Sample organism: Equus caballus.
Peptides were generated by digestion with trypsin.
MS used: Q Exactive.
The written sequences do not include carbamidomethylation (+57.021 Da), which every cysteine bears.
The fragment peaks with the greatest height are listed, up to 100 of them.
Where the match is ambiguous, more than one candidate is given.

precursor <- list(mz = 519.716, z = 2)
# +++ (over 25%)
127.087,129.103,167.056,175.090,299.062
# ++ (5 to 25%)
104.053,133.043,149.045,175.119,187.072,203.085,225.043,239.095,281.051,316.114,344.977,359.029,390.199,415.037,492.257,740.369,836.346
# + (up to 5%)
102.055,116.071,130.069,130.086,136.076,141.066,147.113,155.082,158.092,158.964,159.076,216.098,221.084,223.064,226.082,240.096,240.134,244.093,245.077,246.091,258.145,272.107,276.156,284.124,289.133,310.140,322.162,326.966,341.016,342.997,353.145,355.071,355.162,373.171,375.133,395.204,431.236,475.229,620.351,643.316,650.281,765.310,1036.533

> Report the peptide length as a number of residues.
Residue count: 9.

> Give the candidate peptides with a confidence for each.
{"AMADEMNEK": 0.99}

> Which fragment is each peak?
102.06 -> immonium E; 104.05 -> immonium M; 129.10 -> y(1)-18; 130.09 -> y(1)-17; 147.11 -> y(1); 175.09 -> a(2); 203.09 -> b(2); 258.15 -> y(2)-18; 276.16 -> y(2); 373.17 -> y(3)-17; 390.20 -> y(3); 650.28 -> y(5); 765.31 -> y(6); 836.35 -> y(7)

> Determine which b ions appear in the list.
b2.

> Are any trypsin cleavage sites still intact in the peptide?
The peptide contains none.

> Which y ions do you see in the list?
y1, y2, y3, y5, y6 and y7.

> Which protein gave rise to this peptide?
Caveolin-1 (CAV1, Q2QLB0), residues 31 to 39.